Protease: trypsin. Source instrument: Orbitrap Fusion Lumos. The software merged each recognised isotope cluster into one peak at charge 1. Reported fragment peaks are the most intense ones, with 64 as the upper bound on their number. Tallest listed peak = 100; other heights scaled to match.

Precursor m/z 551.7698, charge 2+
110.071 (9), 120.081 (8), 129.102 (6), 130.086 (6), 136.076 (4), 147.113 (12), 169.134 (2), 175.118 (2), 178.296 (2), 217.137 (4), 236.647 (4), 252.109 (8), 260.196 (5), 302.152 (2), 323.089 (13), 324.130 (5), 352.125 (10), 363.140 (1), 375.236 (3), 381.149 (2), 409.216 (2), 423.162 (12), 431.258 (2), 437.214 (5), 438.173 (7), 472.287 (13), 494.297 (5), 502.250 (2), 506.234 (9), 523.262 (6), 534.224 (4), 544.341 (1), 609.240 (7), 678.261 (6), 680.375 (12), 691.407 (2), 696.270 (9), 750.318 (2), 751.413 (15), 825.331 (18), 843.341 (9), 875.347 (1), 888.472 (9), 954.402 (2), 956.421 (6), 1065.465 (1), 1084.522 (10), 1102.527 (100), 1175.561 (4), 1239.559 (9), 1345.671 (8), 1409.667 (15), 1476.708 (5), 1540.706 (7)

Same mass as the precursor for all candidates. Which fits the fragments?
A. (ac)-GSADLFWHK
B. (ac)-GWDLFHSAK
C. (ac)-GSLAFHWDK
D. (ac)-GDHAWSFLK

Which one? D, (ac)-GDHAWSFLK.

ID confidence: near certain, 99%
Assignments: immonium H at 110.071, immonium F at 120.081, y1-H2O at 129.102, y1-NH3 at 130.086, y1 at 147.113, y2 at 260.196, a3 at 324.130, b3 at 352.125, b4 at 423.162, y4 at 494.297, y8^2+ at 502.250, b5 at 609.240, b6-H2O at 678.261, y5 at 680.375, b6 at 696.270, y6 at 751.413, b7-H2O at 825.331, b7 at 843.341, y7 at 888.472, b8 at 956.421, parent at 1102.527